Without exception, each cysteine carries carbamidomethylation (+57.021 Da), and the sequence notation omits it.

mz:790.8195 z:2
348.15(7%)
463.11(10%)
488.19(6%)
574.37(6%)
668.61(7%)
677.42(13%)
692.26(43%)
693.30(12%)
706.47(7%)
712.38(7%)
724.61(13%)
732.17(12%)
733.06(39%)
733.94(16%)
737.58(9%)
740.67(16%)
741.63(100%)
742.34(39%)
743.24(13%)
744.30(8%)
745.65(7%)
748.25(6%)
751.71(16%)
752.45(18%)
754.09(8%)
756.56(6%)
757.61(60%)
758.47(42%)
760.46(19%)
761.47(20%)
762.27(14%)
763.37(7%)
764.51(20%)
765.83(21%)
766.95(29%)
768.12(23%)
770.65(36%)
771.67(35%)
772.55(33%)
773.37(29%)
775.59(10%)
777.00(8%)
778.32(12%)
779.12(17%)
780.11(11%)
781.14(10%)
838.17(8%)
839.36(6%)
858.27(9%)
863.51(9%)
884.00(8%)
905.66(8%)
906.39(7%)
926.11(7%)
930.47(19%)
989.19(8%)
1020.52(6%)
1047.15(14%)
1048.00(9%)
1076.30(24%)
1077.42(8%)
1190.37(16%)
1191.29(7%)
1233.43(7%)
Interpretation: GGLYNSMDS(ph)LDSNK - near certain, 98%
Mass error: +1.2 ppm
Protein's organism: Mus musculus
Measured neutral mass: 1579.624 Da
Stretches of unproven order: G1-L3, S9-L10, S12-K14
Matched peaks: 348.15: y3; 463.11: y4; 488.19: b5-NH3; 574.37: b6-H2O; 677.42: y11++; 706.47: b7-NH3; 741.63: precursor-H3PO4++; 760.46: y7-H3PO4; 838.17: b8; 858.27: y7; 989.19: y8; 1020.52: b10-H3PO4; 1076.30: y9; 1077.42: y9 isotope; 1190.37: y10; 1191.29: y10 isotope; 1233.43: b11

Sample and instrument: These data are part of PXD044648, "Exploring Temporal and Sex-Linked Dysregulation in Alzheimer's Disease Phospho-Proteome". The sample was taken from Mus musculus. Sample details: material: hippocampus; time: 9 months of age; extract: TiO2-enriched phosphopeptides. Protein digestion was performed with trypsin. Data were collected with CID fragmentation on LTQ Orbitrap Elite. Fragments were measured at unit resolution, so match them within 0.5 m/z.